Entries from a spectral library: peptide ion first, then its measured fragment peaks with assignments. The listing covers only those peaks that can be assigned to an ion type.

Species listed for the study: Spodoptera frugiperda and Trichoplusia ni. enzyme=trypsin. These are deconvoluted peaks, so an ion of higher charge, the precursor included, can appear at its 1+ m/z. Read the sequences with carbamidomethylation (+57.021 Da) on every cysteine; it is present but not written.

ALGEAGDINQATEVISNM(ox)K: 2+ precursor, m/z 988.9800
    129.10 ... 0.121 "y1-H2O"
    157.13 ... 0.526 "a2"
    185.13 ... 0.431 "b2"
    187.07 ... 0.409 "internal GE"
    201.09 ... 0.138 "internal EA"
    242.15 ... 0.376 "b3"
    244.09 ... 0.219 "internal AGD"
    258.11 ... 0.559 "internal GEA"
    294.15 ... 0.280 "y2"
    300.15 ... 0.181 "internal LGE"
    371.19 ... 0.301 "b4"
    408.19 ... 0.232 "y3"
    431.23 ... 0.577 "y4-CH4SO"
    478.20 ... 0.130 "y4-NH3"
    495.22 ... 1.000 "y4"
    544.31 ... 0.355 "y5-CH4SO"
    596.27 ... 0.204 "b7-H2O"
    608.31 ... 0.498 "y5"
    614.28 ... 0.324 "b7"
    707.38 ... 0.221 "y6"
    727.36 ... 0.133 "b8"
    836.42 ... 0.167 "y7"
    873.47 ... 0.244 "y8-CH4SO"
    937.47 ... 0.251 "y8"
    944.50 ... 0.287 "y9-CH4SO"
    1008.50 ... 0.283 "y9"
    1186.61 ... 0.351 "y11-CH4SO"
    1250.60 ... 0.273 "y11"
    1299.70 ... 0.132 "y12-CH4SO"
    1471.74 ... 0.171 "y14-CH4SO"
How sure: highly likely
Close rivals: ALGEAGDLNQATEVISNM(ox)K, less likely

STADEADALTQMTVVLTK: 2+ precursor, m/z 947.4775
    129.10 ... 0.455 "y1-H2O"
    147.11 ... 0.636 "y1"
    161.09 ... 0.319 "a2"
    171.08 ... 0.701 "b2-H2O"
    189.09 ... 0.642 "b2"
    242.11 ... 0.653 "b3-H2O"
    248.16 ... 0.732 "y2"
    288.12 ... 0.271 "internal TAD"
    298.10 ... 0.275 "internal ADE-H2O"
    316.11 ... 0.797 "internal ADE"
    357.14 ... 0.272 "b4-H2O"
    361.24 ... 0.819 "y3"
    375.15 ... 0.484 "b4"
    460.31 ... 0.854 "y4"
    791.47 ... 0.334 "y7"
    919.53 ... 0.329 "y8"
    1020.58 ... 1.000 "y9"
    1133.67 ... 0.504 "y10"
    1204.69 ... 0.365 "y11"
    1319.73 ... 0.266 "y12"
    1390.76 ... 0.299 "y13"
How sure: almost certain